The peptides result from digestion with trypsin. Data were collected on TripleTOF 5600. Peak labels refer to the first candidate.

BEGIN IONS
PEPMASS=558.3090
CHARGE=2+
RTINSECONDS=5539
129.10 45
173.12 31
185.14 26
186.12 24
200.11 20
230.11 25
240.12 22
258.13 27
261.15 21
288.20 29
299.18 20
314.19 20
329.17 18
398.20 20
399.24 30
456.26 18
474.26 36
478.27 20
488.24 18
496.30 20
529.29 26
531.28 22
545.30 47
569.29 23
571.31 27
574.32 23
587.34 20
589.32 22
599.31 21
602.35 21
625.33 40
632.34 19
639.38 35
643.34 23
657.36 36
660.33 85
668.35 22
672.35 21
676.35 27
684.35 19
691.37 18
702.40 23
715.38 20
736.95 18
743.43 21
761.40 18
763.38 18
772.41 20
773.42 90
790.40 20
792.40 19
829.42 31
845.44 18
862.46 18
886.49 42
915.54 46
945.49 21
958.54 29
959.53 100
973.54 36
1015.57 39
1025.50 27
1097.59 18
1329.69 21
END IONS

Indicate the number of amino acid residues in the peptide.
Its length is 11 residues.

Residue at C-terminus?
R, arginine.

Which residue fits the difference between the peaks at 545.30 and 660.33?
It works out to 115.03, which fits aspartate (D) (residue mass 115.03).

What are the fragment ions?
y7 (773.42), y6 (660.33), y5 (545.30), y8 (886.49), y4 (474.26), y9 (973.54), y3-H2O (399.24), y2 (288.20), b6 (571.31), b3 (230.11), y9-H2O^2+ (478.27), y4-H2O (456.26)

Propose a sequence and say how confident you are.
AASLIDAGELR [confident, 99%]

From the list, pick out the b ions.
b3 and b6.